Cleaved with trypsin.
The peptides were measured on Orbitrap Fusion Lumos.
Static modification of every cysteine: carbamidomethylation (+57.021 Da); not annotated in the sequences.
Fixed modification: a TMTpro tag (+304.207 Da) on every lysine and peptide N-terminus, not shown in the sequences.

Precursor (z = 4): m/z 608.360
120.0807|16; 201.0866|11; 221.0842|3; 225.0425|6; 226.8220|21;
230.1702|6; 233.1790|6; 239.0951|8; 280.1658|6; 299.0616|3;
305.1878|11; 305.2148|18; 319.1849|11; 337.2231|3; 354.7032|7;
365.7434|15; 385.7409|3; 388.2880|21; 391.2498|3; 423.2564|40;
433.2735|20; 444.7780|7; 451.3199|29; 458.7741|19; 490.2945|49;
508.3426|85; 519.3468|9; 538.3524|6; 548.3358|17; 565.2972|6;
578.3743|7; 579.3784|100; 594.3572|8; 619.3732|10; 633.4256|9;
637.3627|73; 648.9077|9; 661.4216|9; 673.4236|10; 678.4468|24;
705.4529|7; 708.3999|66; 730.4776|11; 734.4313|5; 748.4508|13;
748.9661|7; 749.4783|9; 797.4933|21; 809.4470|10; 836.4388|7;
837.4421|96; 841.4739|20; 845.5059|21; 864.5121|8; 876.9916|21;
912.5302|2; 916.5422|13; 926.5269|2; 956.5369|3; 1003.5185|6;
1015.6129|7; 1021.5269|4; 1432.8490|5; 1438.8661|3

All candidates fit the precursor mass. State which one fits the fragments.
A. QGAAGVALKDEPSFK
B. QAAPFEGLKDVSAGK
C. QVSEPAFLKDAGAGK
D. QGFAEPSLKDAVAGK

D, which is QGFAEPSLKDAVAGK. Ion matches (b and y): 4 for A, 6 for B, 6 for C and 19 for D.

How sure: 99%
Peak assignments: 120.0807 = F immonium; 201.0866 = AE internal; 305.2148 = cleaved tag; 433.2735 = b1; 451.3199 = y1; 490.2945 = b2; 508.3426 = y2; 548.3358 = KD internal; 579.3784 = y3; 619.3732 = KDA internal; 633.4256 = SLK internal; 637.3627 = b3; 648.9077 = y7++; 661.4216 = y4-NH3; 678.4468 = y4; 705.4529 = y8++; 708.3999 = b4; 730.4776 = PSLK internal; 748.4508 = SLKD internal; 748.9661 = y9++; 749.4783 = y5; 797.4933 = y10++; 809.4470 = a5; 837.4421 = b5; 841.4739 = b10++; 845.5059 = PSLKD internal; 864.5121 = y6; 876.9916 = b11++; 916.5422 = PSLKDA internal; 926.5269 = b12++; 1003.5185 = b7-H2O; 1021.5269 = b7